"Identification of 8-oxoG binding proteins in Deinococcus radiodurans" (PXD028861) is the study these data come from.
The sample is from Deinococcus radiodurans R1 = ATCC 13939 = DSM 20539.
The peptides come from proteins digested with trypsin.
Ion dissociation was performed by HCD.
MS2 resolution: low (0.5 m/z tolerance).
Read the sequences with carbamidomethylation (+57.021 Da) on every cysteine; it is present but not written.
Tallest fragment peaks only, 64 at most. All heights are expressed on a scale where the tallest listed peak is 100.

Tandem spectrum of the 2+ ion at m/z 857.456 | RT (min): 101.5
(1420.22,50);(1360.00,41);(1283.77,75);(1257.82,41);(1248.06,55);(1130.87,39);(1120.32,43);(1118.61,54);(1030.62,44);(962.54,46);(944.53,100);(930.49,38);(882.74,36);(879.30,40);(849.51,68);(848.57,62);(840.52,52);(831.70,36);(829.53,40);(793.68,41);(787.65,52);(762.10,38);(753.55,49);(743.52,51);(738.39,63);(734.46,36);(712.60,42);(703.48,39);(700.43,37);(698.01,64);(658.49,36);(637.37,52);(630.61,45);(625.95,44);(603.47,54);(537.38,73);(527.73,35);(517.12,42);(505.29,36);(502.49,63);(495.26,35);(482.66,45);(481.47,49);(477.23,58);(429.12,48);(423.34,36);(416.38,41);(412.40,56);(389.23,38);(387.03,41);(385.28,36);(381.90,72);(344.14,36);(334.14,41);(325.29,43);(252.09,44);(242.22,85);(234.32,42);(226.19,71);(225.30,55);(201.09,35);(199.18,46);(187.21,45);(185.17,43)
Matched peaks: 502.49 = y4, 831.70 = y7, 416.38 = y7^2, 944.53 = y8, 1130.87 = y9, 1360.00 = y12, 793.68 = y14^2, 242.22 = b2, 412.40 = b4, 226.19 = y2-18, 848.57 = prec-18^2
Proposed peptide: QIIGTAWIESIEEPK - 0.95
PTMs: none; Chemical formula: C78H124N18O25; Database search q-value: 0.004; Order not fixed by the main ion series: T5-A6, E9-I11, E12-K15